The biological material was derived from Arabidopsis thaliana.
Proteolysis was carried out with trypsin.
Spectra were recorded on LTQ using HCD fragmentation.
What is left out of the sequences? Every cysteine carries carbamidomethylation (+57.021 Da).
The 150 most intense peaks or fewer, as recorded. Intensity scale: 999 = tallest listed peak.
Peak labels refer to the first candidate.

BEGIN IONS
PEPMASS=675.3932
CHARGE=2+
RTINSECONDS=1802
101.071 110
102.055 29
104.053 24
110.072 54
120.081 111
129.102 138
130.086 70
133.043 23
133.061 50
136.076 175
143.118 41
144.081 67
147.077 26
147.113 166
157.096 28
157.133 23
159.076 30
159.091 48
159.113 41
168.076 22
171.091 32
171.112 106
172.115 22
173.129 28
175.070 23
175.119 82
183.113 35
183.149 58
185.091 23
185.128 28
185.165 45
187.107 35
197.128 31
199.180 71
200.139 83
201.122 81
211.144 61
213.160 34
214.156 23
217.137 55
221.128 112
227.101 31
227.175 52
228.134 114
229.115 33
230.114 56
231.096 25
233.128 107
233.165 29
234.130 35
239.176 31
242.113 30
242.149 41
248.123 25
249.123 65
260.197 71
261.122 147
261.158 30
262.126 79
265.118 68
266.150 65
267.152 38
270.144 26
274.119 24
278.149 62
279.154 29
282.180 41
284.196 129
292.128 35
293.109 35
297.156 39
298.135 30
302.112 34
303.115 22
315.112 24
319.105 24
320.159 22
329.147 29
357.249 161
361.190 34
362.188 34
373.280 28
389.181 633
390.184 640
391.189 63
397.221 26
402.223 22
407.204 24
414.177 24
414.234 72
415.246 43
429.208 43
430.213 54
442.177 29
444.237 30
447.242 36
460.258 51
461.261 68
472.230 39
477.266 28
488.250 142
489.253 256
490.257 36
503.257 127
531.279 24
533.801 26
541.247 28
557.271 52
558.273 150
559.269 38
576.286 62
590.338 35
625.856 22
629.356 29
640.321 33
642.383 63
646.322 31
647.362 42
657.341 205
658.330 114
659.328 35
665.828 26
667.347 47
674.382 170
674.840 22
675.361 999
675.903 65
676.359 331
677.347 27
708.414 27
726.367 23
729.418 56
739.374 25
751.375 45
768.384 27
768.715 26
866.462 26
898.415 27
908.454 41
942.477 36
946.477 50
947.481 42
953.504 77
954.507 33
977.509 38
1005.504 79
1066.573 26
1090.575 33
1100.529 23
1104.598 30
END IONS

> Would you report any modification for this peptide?
The answer is no.

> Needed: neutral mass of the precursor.
It is 1348.772 Da, since (m/z − 1.00728) × 2 gives that value.

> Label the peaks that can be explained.
147.113 = y1 +K, 260.197 = y2 +I, 373.280 = y3 +I, 642.383 = y6 +PGD, 729.418 = y7 +S, 866.462 = y8 +H, 953.504 = y9 +S, 1066.573 = y10 +I, 533.801 = y10++, 590.338 = y11++ +L, 625.856 = y12++ +A, 171.112 = b2 +VA, 284.196 = b3 +L, 708.414 = b7, 977.509 = b10 +PGD, 489.253 = b10++, 1090.575 = b11 +I, 129.102 = y1-H2O, 130.086 = y1-NH3, 143.118 = a2, 110.072 = H immonium, 172.115 = b2 13C, 954.507 = y9 13C

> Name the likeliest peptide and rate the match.
1. VALISHSPGDIIK (confidence 0.99)